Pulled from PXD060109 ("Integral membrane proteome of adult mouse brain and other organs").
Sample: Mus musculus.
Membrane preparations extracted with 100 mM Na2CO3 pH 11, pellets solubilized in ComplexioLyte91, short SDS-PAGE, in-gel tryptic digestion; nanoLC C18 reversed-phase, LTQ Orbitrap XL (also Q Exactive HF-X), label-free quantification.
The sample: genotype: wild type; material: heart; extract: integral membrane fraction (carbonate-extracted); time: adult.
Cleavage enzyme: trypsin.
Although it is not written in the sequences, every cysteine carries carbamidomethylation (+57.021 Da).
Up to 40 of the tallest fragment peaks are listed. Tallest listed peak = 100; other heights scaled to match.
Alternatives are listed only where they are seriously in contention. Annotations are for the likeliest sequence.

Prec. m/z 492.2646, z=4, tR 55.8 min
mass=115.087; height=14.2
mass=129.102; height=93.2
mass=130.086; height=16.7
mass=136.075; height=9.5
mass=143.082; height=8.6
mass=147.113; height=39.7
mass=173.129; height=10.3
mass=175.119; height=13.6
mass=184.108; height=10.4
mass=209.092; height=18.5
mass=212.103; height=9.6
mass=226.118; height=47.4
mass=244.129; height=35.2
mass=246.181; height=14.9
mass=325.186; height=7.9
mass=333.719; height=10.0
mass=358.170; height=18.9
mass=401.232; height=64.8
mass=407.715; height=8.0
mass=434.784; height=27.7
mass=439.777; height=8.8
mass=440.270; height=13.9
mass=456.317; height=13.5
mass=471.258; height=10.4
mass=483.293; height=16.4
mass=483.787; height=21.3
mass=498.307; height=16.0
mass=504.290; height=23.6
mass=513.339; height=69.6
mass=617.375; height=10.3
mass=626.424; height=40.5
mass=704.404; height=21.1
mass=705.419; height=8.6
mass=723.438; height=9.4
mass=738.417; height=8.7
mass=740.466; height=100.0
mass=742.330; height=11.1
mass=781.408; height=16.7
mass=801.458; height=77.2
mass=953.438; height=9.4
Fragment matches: y1 +R (175.119), y4 +SNK (504.290), y5 +I (617.375), y6 +S (704.404), y7 +P (801.458), y7²⁺ (401.232), b2 +AA (143.082), b8 (742.330), b10 +PN (953.438), y9-H2O²⁺ (498.307), b3-H2O (212.103), a2 (115.087), int(PNL) (325.186)
Hits:
  AASGTKED[Dehydrated]PNLVPSISNKR	0.40
  AASGT[Dehydrated]KEDPNLVPSISNKR	0.20
  AAS[Dehydrated]GTKEDPNLVPSISNKR	0.15
  AASGTKE[Dehydrated]DPNLVPSISNKR	0.10
The doubt is over which residue is modified.